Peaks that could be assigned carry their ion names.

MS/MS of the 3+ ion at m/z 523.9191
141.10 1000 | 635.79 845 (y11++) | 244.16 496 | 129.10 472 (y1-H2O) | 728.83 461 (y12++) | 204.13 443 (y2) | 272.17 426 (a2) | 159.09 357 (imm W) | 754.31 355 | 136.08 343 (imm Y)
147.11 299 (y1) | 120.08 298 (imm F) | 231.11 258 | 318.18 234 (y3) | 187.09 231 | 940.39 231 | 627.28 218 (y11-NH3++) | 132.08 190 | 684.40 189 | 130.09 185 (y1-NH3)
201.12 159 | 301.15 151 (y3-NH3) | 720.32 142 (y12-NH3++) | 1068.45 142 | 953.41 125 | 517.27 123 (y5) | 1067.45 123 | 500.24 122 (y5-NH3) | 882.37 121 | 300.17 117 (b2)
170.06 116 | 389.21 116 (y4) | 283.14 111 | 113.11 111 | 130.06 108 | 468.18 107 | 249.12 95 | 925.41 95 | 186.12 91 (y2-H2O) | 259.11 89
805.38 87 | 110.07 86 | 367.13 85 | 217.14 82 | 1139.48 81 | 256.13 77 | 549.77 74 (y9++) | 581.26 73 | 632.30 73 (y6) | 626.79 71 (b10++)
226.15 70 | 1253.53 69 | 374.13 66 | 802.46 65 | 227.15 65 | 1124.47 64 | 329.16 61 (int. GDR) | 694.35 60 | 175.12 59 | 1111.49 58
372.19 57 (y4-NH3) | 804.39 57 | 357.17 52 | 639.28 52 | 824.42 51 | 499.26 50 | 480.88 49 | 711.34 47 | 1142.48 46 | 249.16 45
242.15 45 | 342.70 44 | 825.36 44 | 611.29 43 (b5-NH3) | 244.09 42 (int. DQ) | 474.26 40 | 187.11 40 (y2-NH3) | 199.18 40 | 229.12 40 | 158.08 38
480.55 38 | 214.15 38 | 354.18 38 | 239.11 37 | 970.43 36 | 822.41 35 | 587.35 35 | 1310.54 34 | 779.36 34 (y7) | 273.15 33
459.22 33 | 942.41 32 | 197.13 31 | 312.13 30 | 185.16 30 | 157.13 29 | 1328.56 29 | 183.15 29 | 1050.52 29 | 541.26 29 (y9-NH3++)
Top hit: LWGDRYFDQANGK
Chance of being right: 99%
PTMs: none | Formula: C71H100N20O21 | Explained intensity: 46% | Observed mass: 1568.735 Da

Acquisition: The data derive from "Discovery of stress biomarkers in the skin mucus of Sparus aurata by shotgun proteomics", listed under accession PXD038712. Sampled organism(s): Sparus aurata. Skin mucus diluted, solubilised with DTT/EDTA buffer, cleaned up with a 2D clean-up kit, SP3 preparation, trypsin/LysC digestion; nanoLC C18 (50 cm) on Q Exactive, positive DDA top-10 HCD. Conditions of this sample: material: skin mucus; treatment: hypoxia. Digestion: trypsin. Instrument of acquisition: Q Exactive.